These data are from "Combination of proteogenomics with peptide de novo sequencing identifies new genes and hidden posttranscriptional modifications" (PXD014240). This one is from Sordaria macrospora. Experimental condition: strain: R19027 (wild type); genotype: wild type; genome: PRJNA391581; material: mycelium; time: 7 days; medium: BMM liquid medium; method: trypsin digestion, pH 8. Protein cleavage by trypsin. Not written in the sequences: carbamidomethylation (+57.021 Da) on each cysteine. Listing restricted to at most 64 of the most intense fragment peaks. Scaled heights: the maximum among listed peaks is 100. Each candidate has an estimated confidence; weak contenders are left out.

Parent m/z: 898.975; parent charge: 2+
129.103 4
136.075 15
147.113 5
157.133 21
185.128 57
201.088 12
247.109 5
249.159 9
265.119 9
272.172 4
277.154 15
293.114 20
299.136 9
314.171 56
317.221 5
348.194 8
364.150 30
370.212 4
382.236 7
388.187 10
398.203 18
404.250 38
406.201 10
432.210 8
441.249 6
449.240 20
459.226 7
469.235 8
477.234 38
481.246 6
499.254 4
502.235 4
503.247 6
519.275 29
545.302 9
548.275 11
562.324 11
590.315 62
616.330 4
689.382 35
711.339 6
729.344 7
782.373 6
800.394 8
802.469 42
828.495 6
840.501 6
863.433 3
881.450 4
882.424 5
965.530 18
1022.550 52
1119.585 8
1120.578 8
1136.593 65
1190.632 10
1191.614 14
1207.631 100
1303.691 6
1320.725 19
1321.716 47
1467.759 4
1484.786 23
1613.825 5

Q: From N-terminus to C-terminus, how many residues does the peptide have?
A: Number of residues: 17.

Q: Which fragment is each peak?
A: 147.11: y1 +K | 317.22: y3 +GL | 404.25: y4 +S | 519.28: y5 +D | 689.38: y7 +VA | 802.47: y8 +L | 965.53: y9 +Y | 1022.55: y10 +G | 1136.59: y11 +N | 1320.73: y13 +LA | 185.13: b2 +LA | 314.17: b3 +E | 477.23: b4 +Y | 590.32: b5 +L | 1207.63: b11 | 129.10: y1-H2O | 1303.69: y13-NH3 | 459.23: b4-H2O | 157.13: a2 | 449.24: a4 | 562.32: a5 | 201.09: internal AE | 249.16: internal YL-CO | 265.12: internal EY-CO | 277.15: internal YL | 293.11: internal EY | 348.19: internal YLA | 364.15: internal AEY | 136.08: immonium Y

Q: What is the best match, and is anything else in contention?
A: LAEYLANGYLVADSGLK
Confidence: confident, 99%
Also possible: nothing close

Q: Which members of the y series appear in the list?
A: y1, y3, y4, y5, y7, y8, y9, y10, y11 and y13.

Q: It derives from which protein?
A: RRM domain-containing protein (SMACR_00702, A0A8S8ZWS9), residues 108 to 124.

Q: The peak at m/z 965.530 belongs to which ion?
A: The ion observed at m/z 965.530 is y9. It represents the last 9 residues (YLVADSGLK), charge 1+.

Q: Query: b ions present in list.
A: b2, b3, b4, b5 and b11.